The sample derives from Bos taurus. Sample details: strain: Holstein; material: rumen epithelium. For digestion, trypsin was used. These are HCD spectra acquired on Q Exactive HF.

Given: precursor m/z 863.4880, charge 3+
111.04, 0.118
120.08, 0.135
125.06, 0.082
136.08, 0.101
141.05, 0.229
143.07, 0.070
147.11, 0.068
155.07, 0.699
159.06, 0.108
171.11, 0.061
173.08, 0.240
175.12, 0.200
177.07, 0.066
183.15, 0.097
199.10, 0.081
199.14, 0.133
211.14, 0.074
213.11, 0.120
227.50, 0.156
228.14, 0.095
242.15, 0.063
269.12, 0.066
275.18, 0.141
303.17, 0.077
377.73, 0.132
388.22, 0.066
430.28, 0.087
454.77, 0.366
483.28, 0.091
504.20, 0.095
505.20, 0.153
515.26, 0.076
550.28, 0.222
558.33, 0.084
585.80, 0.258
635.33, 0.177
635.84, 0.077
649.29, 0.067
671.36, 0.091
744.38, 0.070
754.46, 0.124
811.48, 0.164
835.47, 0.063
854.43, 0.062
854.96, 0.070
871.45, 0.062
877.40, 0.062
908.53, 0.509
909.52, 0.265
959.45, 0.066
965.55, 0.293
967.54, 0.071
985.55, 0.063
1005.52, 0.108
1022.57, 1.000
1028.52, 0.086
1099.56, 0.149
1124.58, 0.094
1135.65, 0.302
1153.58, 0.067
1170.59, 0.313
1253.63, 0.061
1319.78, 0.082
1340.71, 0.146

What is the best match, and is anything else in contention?
GMGSGLLQNLGAAVAILGGPGPVQGVVR [0.99]

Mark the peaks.
171.11 = int GL, 175.12 = y1, 199.14 = int VV, 228.14 = int NL, 242.15 = int LQ, 269.12 = int GGPG, 377.73 = y7++, 430.28 = y4, 454.77 = y9++, 483.28 = y10++, 558.33 = y5, 744.38 = b8, 754.46 = y7, 811.48 = y8, 908.53 = y9, 965.55 = y10, 1022.57 = y11, 1028.52 = b11, 1099.56 = b12, 1135.65 = y12, 1153.58 = b13-NH3, 1170.59 = b13, 1319.78 = y14, 1340.71 = b15

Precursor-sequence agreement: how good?
Error +5.9 ppm vs. calculated m/z 863.4829.

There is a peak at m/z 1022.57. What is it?
Identity of m/z 1022.57: y11 - the last 11 residues (GGPGPVQGVVR), charge 1+.

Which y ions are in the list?
y1, y4, y5, y7, y8, y9, y10, y11, y12 and y14.

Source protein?
Copper chaperone for superoxide dismutase (CCS, E1BE86), residues 77 to 104.